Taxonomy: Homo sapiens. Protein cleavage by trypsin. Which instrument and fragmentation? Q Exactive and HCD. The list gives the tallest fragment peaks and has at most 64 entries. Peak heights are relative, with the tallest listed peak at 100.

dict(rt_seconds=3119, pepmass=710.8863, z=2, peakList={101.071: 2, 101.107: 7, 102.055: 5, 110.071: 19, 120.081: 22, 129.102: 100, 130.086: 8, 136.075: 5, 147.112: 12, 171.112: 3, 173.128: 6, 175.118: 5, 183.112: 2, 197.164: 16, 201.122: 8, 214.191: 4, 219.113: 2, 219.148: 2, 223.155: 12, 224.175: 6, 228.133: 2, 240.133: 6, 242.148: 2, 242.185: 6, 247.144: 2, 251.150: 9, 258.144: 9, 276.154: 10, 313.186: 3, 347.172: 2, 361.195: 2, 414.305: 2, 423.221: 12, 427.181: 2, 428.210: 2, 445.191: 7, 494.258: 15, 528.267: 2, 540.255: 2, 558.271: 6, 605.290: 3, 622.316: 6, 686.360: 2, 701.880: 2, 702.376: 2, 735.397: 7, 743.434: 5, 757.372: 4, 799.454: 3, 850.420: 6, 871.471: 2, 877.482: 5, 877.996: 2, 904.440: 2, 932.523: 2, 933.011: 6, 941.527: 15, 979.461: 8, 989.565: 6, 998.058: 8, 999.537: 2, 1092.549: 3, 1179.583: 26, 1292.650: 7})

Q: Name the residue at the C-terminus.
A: K (lysine).

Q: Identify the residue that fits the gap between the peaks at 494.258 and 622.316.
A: Peak-to-peak difference 128.058; matches glutamine (Q), residue mass 128.059.

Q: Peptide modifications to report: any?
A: Nope.

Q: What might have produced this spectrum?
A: KISLEDIQAFEK
Posterior probability: 0.99

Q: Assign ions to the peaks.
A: 101.07 = Q immonium | 101.11 = a1 | 102.06 = E immonium | 120.08 = F immonium | 129.10 = y1-H2O | 130.09 = y1-NH3 | 147.11 = y1 | 214.19 = a2 | 224.18 = b2-H2O | 242.19 = b2 | 258.14 = y2-H2O | 276.15 = y2 | 313.19 = int(IQA) | 347.17 = int(QAF) | 423.22 = y3 | 428.21 = int(DIQA) | 445.19 = int(SLED) | 494.26 = y4 | 605.29 = y5-NH3 | 622.32 = y5 | 701.88 = p-H2O++ | 702.38 = p-NH3++ | 735.40 = y6 | 799.45 = b7 | 850.42 = y7 | 979.46 = y8 | 1092.55 = y9 | 1179.58 = y10

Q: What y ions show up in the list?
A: y1, y2, y3, y4, y5, y6, y7, y8, y9 and y10.

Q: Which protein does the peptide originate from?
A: DnaJ homolog subfamily C member 9 (DNAJC9, Q8WXX5), residues 107 to 118.